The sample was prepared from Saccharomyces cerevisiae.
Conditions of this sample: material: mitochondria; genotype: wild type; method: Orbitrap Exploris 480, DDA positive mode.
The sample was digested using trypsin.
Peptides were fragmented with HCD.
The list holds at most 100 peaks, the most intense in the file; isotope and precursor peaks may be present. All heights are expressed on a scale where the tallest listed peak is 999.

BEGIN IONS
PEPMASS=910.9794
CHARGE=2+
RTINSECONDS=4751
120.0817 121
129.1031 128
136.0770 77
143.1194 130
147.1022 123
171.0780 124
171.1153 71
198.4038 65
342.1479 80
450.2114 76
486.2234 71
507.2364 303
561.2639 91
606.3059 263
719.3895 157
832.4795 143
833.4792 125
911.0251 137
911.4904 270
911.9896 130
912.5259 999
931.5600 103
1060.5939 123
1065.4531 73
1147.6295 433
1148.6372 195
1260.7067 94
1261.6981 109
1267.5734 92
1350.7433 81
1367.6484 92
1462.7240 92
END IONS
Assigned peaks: 143.1194: a2; 171.1153: b2; 450.2114: y4; 507.2364: y5; 561.2639: b6; 606.3059: y6; 719.3895: y7; 832.4795: y8; 833.4792: y8 13C; 931.5600: y9; 1060.5939: y10; 1147.6295: y11; 1148.6372: y11 13C; 1260.7067: y12
Candidate sequences:
1. GLSTSDISEVLLVGGMSR (99%)
Precursor mass error: +5.1 ppm
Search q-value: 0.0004
Protein: Import motor subunit, mitochondrial (SSC1, P0CS90)
Position in protein: 351-368
Order taken from the database: G1-L2, S3-D6, G15-R18